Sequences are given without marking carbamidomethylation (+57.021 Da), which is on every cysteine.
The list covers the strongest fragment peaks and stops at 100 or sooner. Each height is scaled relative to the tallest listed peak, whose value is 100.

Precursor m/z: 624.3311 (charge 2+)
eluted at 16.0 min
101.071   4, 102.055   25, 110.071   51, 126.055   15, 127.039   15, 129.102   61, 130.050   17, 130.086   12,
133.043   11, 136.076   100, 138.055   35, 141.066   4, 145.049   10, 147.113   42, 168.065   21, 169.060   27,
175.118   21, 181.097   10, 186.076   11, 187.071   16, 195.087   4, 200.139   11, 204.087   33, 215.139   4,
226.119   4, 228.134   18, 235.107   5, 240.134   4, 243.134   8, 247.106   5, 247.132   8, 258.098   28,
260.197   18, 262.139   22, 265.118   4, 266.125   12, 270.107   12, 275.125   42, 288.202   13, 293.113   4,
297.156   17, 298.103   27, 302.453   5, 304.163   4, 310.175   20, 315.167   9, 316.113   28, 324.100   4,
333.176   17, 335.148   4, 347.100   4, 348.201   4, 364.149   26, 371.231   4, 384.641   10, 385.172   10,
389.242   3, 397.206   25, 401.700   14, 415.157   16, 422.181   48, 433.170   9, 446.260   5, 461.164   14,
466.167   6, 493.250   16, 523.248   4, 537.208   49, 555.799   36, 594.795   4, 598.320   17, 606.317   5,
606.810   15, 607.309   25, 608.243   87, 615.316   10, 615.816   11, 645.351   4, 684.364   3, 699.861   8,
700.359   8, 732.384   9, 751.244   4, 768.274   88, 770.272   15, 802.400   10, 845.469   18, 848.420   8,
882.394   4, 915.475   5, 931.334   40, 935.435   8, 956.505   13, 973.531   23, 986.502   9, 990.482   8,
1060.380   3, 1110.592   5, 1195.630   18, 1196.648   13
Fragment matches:
147.113 → y1 +K
262.139 → y2 +D
333.176 → y3 +A
446.260 → y4 +L
645.351 → y6 +QA
732.384 → y7 +S
845.469 → y8 +L
973.531 → y9 +Q
1110.592 → y10 +H
555.799 → y10^2
275.125 → b2 +HH
802.400 → b7
401.700 → b7^2
915.475 → b8 +L
986.502 → b9 +A
129.102 → y1-H2O
130.086 → y1-NH3
315.167 → y3-H2O
956.505 → y9-NH3
385.172 → b3-H2O
247.132 → a2
615.316 → precursor-H2O^2
615.816 → precursor-NH3^2
101.071 → imm. Q
110.071 → imm. H
ID: HHQLSQALADK (confidence 99%)
Formula: C53H86N18O17
Error: +4.7 ppm
Cleavages seen: 9 of 10
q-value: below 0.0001
Protein: Microtubule-actin cross-linking factor 1 (A0A7M7Q4I4)
Order not shown by the fragments: Q6-A7
Probable second peptide in the scan: EGEYCADSCR [z=2] - y1 175.118, b2 187.071, b3 316.113, y2 335.148, y3 422.181, y4 537.208, y5 608.243, y6 768.274, y7 931.334, y8 1060.380

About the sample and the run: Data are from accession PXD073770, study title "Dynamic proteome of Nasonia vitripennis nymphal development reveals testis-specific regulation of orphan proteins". The sample material stems from Nasonia vitripennis. Proteins were digested with trypsin. These spectra were measured on Q Exactive HF.